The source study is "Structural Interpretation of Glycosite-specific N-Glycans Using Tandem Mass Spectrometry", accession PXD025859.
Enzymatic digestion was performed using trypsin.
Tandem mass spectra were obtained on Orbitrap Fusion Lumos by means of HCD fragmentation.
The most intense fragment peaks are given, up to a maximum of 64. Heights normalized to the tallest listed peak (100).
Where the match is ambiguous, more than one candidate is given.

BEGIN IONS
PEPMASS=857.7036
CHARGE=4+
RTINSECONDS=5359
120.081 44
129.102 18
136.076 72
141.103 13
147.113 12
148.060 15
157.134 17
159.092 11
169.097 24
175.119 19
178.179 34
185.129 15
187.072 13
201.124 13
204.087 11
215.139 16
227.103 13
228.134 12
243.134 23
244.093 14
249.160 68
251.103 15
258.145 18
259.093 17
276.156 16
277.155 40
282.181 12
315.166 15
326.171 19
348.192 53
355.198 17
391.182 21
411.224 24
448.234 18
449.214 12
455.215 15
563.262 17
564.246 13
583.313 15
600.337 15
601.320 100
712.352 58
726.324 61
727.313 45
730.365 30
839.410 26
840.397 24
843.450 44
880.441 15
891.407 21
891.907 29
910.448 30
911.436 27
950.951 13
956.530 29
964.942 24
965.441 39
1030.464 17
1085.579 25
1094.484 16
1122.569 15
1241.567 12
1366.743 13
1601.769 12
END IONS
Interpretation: YIAIASTTVETAEPEKEVEPALELLEPIDQ(+0.98)K
Est. probability: 0.90
Runners-up: none close
Elemental formula: C153H247N33O55
Calculated monoisotopic mass: 3426.7545 Da
Intensity explained: 46%
Cleavages seen: 11 of 30
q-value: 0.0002
Protein: Rab GDP dissociation inhibitor alpha (Gdi1, P50396)
Neutral mass: 3426.785 Da
Assigned peaks:
| m/z | ion |
|---|---|
| 147.11 | y1 |
| 276.16 | y2 |
| 391.18 | y3 |
| 601.32 | y5 |
| 730.37 | y6 |
| 843.45 | y7 |
| 956.53 | y8 |
| 1085.58 | y9 |
| 1366.74 | y12 |
| 277.16 | b2 |
| 348.19 | b3 |
| 129.10 | y1-H2O |
| 258.15 | y2-H2O |
| 583.31 | y5-H2O |
| 712.35 | y6-H2O |
| 249.16 | a2 |
| 282.18 | int(PAL) |
| 326.17 | int(VEP) |
| 355.20 | int(PEK) |
| 411.22 | int(EPAL) |
| 455.22 | int(EVEP) |
| 136.08 | imm(Y) |